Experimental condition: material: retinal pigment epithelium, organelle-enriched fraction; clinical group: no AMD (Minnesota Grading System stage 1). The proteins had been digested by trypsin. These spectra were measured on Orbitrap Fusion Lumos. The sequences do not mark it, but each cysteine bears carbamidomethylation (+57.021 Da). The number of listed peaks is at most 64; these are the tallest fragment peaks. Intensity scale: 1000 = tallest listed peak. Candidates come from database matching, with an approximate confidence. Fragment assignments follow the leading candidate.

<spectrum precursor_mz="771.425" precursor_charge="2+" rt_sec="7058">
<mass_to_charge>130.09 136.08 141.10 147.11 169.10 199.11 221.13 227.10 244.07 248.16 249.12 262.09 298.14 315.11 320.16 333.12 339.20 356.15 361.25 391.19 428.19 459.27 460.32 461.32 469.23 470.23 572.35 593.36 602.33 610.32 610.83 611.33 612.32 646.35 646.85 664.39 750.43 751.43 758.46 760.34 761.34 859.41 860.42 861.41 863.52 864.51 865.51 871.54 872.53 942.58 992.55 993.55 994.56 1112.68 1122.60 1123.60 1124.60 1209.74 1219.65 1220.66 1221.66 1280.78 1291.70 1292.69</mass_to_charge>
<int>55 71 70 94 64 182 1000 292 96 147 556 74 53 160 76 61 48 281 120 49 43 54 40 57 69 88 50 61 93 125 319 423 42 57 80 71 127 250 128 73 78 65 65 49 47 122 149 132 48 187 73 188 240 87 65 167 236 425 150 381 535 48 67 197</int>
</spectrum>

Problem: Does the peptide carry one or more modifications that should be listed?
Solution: No, none.

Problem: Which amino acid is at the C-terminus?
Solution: Arginine, R.

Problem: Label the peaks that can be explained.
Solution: y5 (459.27), y6 +L (572.35), y8 +SV (758.46), y9 +L (871.54), y10 +A (942.58), y12 +GL (1112.68), y13 +P (1209.74), y14 +A (1280.78), b2 +CT (262.09), b3 +A (333.12), b2-H2O (244.07), b3-H2O (315.11)

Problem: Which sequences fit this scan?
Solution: CTAPGLALSVLAVGGR
Confidence: 0.99
Other candidates: nothing close

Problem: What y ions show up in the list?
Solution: y5, y6, y8, y9, y10, y12, y13 and y14.

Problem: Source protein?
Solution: Vacuolar fusion protein MON1 homolog B (MON1B, Q7L1V2), residues 268 to 283.

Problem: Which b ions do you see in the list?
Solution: b2 and b3.

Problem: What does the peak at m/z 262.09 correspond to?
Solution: m/z 262.09 is due to b2, that is, the first 2 residues (CT), charge 1+.